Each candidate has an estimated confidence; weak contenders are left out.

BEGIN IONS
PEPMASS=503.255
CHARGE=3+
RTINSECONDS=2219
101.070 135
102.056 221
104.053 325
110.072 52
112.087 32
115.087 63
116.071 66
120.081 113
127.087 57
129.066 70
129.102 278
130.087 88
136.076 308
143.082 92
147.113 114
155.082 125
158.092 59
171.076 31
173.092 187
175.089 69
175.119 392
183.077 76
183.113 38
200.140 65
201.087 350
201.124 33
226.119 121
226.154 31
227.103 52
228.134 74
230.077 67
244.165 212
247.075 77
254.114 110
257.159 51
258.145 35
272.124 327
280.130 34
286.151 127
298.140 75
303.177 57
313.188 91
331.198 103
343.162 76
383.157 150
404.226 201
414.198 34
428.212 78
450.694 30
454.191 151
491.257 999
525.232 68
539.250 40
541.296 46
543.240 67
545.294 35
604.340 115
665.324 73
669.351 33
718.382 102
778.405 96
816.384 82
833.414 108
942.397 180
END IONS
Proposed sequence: SPKDIQYMDVSPK
Confidence in the match: 0.99
PTMs: none; Elemental formula: C66H106N16O22S; Calculated monoisotopic mass: 1506.7388 Da; Backbone bonds with an ion: 8 of 12; Precursor neutral mass: 1506.743 Da
Annotation: 104.05 (imm. M) | 136.08 (imm. Y) | 129.10 (y1-H2O) | 244.17 (y2) | 101.07 (imm. Q) | 147.11 (y1) | 331.20 (y3) | 313.19 (b3) | 130.09 (y1-NH3) | 428.21 (b4) | 541.30 (b5) | 545.29 (y5) | 669.35 (b6) | 226.15 (y2-H2O)
Looks chimeric with: EAAEAAMDNISTQR/3 at m/z 502.90, with 175.12 (y1) | 201.09 (b2) | 272.12 (b3) | 303.18 (y2) | 404.23 (y3) | 491.26 (y4) | 543.24 (b6) | 604.34 (y5) | 718.38 (y6) | 833.41 (y7)

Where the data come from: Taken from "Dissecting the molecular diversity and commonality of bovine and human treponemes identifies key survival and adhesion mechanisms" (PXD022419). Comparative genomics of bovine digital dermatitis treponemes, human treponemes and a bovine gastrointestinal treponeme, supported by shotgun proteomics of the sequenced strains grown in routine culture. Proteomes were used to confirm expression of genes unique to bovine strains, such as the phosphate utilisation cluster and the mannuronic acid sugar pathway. Conditions of this sample: material: cell pellet. The protease here was trypsin. Acquisition instrument: Q Exactive.